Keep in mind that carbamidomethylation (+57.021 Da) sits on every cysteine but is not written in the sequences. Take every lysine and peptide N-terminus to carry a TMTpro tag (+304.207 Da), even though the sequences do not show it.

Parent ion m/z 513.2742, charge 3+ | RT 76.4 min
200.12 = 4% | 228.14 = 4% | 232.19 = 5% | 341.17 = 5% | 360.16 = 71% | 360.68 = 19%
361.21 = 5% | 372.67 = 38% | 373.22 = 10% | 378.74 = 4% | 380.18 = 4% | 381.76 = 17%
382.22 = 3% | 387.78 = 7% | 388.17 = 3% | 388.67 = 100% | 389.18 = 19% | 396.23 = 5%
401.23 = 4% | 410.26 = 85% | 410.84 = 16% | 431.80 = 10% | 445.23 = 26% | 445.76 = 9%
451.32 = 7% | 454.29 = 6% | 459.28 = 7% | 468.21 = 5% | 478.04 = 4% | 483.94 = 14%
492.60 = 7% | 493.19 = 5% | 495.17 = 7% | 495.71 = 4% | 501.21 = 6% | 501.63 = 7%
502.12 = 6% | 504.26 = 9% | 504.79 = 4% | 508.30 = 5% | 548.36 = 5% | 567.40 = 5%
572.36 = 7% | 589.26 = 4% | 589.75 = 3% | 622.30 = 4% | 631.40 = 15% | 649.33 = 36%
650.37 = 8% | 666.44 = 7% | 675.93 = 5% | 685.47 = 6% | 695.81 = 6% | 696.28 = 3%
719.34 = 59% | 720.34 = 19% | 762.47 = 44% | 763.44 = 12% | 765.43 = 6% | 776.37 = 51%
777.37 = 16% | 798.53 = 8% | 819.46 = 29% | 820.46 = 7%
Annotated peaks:
y2 232.19
y4 508.30
y5 622.30
y6 719.34
y6^2 360.16
y7 776.37
y7^2 388.67
y8^2 445.23
y9^2 495.71
b2 548.36
b3 649.33
b4 762.47
b4^2 381.76
b5 819.46
b5^2 410.26
b3-18 631.40
b3 M+1 650.37
y6 M+1 720.34
b4 M+1 763.44
y7 M+1 777.37
b5 M+1 820.46
Call: GWTLGPNFEGR
Posterior probability: 99%
Molecular formula: C64[13C]7H105N17[15N]2O19 | Precursor mass error: -0.1 ppm | Share of listed intensity explained: 66% | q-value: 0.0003 | Observed mass: 1536.801 Da | Residues the ladder does not order: G1-W2, F8-E9, G10-R11

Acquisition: Sample from Streptomyces formicae. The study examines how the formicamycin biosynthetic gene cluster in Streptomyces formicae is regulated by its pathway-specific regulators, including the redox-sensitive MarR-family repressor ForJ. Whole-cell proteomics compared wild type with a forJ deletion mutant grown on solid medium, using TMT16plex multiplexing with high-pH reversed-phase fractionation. Experimental condition: material: whole-cell biomass; medium: SFM agar; time: 5 days growth. The peptides result from digestion with trypsin. The spectra come from Orbitrap Eclipse, and fragmentation was by CID. Fragment tolerance: 0.5 m/z.